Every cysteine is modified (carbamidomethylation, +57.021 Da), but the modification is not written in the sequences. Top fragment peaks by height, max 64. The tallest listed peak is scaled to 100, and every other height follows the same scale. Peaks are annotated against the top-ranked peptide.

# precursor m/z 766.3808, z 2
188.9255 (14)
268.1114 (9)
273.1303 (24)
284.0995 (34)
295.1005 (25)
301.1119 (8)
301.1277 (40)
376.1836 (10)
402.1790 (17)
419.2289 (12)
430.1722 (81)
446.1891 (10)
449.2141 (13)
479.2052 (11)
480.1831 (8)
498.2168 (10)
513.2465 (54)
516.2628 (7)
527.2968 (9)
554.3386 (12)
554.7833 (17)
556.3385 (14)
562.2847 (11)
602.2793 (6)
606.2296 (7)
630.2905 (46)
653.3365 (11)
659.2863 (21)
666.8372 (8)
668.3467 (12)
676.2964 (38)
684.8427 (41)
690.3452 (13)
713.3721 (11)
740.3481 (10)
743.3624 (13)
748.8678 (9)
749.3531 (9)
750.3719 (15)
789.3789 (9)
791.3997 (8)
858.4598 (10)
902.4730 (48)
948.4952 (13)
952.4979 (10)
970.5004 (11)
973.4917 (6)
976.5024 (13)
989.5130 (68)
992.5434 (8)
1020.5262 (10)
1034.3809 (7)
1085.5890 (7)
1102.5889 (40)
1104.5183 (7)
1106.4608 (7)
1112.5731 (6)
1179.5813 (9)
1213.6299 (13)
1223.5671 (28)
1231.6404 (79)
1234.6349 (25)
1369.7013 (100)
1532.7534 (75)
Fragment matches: 430.1722: b3; 1231.6404: y10; 989.5130: y8; 513.2465: y4; 902.4730: y7; 630.2905: b5; 684.8427: y11 2+; 1102.5889: y9; 301.1277: b2; 676.2964: y5; 273.1303: a2; 659.2863: y5-NH3; 402.1790: a3; 1213.6299: y10-H2O; 743.3624: b6; 376.1836: y3; 789.3789: y6; 527.2968: int. IIYH
Best candidate: YHEISIIYHNDK, secure, 99%
Calculated mass: 1530.7467 Da; Error: +0.2 ppm; Intensity explained: 49%; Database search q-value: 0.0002; Measured neutral mass: 1530.747 Da

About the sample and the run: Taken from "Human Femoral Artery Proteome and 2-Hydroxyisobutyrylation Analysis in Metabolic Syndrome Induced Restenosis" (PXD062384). Source organism: Homo sapiens. Protease: trypsin. Which instrument? timsTOF Pro. Fragment peaks have been charge-reduced to 1+ wherever their charge could be determined.